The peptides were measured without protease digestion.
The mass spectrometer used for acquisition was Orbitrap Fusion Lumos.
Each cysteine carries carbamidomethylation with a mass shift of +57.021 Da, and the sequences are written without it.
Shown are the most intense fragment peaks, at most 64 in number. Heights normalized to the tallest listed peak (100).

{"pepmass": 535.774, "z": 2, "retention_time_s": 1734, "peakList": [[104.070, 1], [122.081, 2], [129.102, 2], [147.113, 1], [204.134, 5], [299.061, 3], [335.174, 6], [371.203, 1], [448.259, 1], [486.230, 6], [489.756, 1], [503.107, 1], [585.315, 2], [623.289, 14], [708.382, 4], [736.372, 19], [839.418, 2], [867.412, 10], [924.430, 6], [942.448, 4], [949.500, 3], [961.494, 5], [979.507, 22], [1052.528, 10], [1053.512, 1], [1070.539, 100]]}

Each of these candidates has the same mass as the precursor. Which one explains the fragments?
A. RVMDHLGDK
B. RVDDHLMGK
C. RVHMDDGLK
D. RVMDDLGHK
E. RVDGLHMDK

Final answer: B, RVDDHLMGK. A count of matched b and y ions gives 2 for A, 11 for B, 2 for C, 2 for D and 3 for E.

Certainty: confident, 99%
Ions assigned: 129.10 = y1-H2O, 147.11 = y1, 204.13 = y2, 335.17 = y3, 371.20 = b3, 448.26 = y4, 486.23 = b4, 585.32 = y5, 623.29 = b5, 708.38 = a6, 736.37 = b6, 839.42 = a7, 867.41 = b7, 924.43 = b8, 1070.54 = prec